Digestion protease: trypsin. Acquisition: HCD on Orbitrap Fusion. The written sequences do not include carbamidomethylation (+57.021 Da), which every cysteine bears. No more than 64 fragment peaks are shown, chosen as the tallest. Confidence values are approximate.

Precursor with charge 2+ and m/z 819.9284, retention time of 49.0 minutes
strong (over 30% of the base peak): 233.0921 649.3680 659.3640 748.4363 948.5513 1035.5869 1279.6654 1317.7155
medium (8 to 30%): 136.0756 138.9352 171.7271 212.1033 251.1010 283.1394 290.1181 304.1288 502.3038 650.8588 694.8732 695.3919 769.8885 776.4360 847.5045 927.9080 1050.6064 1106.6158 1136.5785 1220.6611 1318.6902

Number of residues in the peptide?
A total of 15 residues.

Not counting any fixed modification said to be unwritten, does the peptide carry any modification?
None.

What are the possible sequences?
1. YSAPNASTVVFQLNK (0.99)

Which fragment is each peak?
502.3038 [y4], 649.3680 [y5], 748.4363 [y6], 847.5045 [y7], 948.5513 [y8], 1035.5869 [y9], 1106.6158 [y10], 1220.6611 [y11], 1317.7155 [y12], 659.3640 [y12++], 694.8732 [y13++], 251.1010 [b2], 650.8588 [y12-NH3++], 233.0921 [b2-H2O], 304.1288 [b3-H2O], 212.1033 [internal-PN], 283.1394 [internal-APN], 136.0756 [Imm-Y]

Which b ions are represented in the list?
b2.

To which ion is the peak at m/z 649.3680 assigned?
The signal at m/z 649.3680 corresponds to y5, namely the last 5 residues (FQLNK), charge 1+.